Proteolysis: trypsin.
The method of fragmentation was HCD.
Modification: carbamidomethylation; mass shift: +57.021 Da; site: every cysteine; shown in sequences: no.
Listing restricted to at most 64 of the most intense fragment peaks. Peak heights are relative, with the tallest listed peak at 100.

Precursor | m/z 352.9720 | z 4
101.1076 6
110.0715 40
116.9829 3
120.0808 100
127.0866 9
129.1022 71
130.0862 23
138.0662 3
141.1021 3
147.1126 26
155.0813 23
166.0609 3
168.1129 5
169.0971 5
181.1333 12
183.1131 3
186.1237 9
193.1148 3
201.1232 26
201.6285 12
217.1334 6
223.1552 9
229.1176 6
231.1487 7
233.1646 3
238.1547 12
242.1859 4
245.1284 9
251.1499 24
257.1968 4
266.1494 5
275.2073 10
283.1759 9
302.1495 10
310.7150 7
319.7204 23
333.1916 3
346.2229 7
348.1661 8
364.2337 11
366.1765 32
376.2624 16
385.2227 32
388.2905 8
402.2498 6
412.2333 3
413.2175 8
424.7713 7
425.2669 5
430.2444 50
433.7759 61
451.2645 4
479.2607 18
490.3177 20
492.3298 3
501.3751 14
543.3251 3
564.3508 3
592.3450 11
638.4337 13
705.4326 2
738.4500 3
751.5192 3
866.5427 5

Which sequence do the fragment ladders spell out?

For precursor m/z 352.9720 and charge 4+: neutral mass 1407.859 Da.

y ladder, starting at 19.018 for water plus a proton, read from the C-terminus:
y1 147.1126: +128.0948 = K
y2 275.2073: +128.0947 = K
y3 388.2905: +113.0832 = L/I
y4 501.3751: +113.0846 = L/I
y5 638.4337: +137.0586 = H
y6 751.5192: +113.0855 = L/I
y7 866.5427: +115.0235 = D
MH+ minus the last y ion: 542.32 = residues left unassigned

For the b series, read from the N-terminus and start from a proton (1.007):
b2 186.1237: +185.1164 = maybe G + K; order not shown
b3 283.1759: +97.0522 = P
b4 430.2444: +147.0685 = F
b5 543.3251: +113.0807 = L/I

Combined: <gap 185.1164>PFLDLHLLKK. These steps give only the mass of each gap. L stands for leucine or isoleucine, which have the same mass.

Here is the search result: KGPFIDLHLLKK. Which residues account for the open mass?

KG accounts for the 185.1164 gap (calc. 185.116).
Whole peptide: calculated 1407.860 Da, measured 1407.859.

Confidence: confident
Fragment assignments: 101.1076 -> a1; 110.0715 -> H immonium; 120.0808 -> F immonium; 127.0866 -> internal GP-CO; 129.1022 -> y1-H2O; 130.0862 -> y1-NH3; 147.1126 -> y1; 155.0813 -> internal GP; 168.1129 -> b2-H2O; 169.0971 -> b2-NH3; 186.1237 -> b2; 201.1232 -> internal ID-CO; 217.1334 -> internal PF-CO; 223.1552 -> internal LH-CO; 229.1176 -> internal ID; 242.1859 -> internal LK; 245.1284 -> internal PF; 251.1499 -> internal LH; 257.1968 -> y2-H2O; 266.1494 -> b3-NH3; 275.2073 -> y2; 283.1759 -> b3; 302.1495 -> internal GPF; 319.7204 -> y5^2; 364.2337 -> internal LHL; 366.1765 -> internal DLH; 376.2624 -> y6^2; 388.2905 -> y3; 402.2498 -> a4; 412.2333 -> b4-H2O; 413.2175 -> b4-NH3; 424.7713 -> y7-H2O^2; 425.2669 -> y7-NH3^2; 430.2444 -> b4; 433.7759 -> y7^2; 479.2607 -> internal IDLH; 490.3177 -> y8^2; 492.3298 -> internal HLLK; 501.3751 -> y4; 543.3251 -> b5; 638.4337 -> y5; 751.5192 -> y6; 866.5427 -> y7